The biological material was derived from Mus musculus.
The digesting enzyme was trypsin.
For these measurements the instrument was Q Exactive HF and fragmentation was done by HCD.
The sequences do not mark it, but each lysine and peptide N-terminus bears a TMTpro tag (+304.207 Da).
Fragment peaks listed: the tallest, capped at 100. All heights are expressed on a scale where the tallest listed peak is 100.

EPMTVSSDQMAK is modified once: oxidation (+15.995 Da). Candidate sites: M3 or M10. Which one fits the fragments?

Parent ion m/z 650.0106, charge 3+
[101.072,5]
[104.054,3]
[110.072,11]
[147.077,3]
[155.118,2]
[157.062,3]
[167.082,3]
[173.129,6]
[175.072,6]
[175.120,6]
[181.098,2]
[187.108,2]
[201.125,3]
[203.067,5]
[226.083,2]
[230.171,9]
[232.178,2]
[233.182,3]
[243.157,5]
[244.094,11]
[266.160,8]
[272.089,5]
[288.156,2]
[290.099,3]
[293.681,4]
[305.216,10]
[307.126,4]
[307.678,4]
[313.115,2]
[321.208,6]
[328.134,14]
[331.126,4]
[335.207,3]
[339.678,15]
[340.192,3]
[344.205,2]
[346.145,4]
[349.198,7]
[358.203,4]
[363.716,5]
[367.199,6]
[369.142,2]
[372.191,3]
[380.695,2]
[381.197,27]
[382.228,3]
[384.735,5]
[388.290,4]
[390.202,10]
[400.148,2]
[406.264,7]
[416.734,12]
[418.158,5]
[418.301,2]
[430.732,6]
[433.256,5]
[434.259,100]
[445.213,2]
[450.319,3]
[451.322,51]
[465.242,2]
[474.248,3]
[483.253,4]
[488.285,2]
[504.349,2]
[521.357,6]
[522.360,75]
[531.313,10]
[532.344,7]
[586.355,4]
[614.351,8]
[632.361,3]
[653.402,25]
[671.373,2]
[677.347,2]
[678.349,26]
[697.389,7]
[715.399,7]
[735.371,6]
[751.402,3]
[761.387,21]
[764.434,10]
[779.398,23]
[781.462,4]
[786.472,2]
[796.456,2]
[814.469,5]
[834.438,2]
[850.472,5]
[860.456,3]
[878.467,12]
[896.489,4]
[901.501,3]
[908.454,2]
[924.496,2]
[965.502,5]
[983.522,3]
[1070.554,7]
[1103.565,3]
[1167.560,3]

The position is M3, as in EPM(ox)TVSSDQMAK. y3 at 653.402, b3 at 678.349 and b4 at 779.398 can be matched with the modification on M3, but not with it on M10.

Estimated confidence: 0.99
Marked peaks: y1 451.32; y2 522.36; y3 653.40; y4 781.46; y5 896.49; y6 983.52; y7 1070.55; b1 434.26; b2 531.31; b3 678.35; b4 779.40; b5 878.47; b6 965.50; b8 1167.56; y2-H2O 504.35; y4-NH3 764.43; b3-CH4SO 614.35; b4-CH4SO 715.40; b4-H2O 761.39; b5-CH4SO 814.47; b5-H2O 860.46; b6-CH4SO 901.50; b8-CH4SO 1103.57; a1 406.26; a4 751.40; a5 850.47; SS-CO internal 147.08; SS-H2O internal 157.06; TV-CO internal 173.13; SS internal 175.07; VS internal 187.11; TV internal 201.13; SD internal 203.07; DQ internal 244.09; SSD-H2O internal 272.09; TVS internal 288.16; SSD internal 290.10; SDQ-H2O internal 313.12; PM(ox)T-H2O internal 328.13; SDQ internal 331.13; PM(ox)T internal 346.15; SSDQ internal 418.16; PM(ox)TV internal 445.21; imm. Q 101.07; imm. M 104.05; intact tag 305.22